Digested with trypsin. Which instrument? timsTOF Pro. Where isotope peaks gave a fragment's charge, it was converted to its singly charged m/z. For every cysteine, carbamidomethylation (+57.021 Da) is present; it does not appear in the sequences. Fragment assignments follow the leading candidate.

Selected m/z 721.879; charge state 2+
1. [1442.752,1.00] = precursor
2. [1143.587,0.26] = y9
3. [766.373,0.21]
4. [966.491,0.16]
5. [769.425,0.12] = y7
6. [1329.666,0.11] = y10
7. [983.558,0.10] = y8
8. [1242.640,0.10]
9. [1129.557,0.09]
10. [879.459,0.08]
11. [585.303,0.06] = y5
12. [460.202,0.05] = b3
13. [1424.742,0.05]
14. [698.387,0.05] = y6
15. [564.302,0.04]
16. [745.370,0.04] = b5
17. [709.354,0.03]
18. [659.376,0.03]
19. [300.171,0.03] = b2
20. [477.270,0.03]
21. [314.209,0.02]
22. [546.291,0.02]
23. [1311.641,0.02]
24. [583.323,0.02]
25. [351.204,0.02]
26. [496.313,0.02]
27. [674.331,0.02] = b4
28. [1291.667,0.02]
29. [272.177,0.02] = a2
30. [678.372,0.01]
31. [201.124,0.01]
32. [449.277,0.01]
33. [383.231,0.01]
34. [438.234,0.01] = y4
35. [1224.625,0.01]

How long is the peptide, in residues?
Its length is 11 residues.

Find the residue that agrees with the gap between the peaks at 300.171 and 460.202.
Taking the difference yields 160.031, in agreement with cysteine (C) with carbamidomethylation, residue mass 160.031.

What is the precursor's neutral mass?
The m/z less the proton mass (1.00728), all multiplied by 2, is 1441.743 Da.

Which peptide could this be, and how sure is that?
LWCK[hydroxyisobutyryl]AIFAGYK - 90%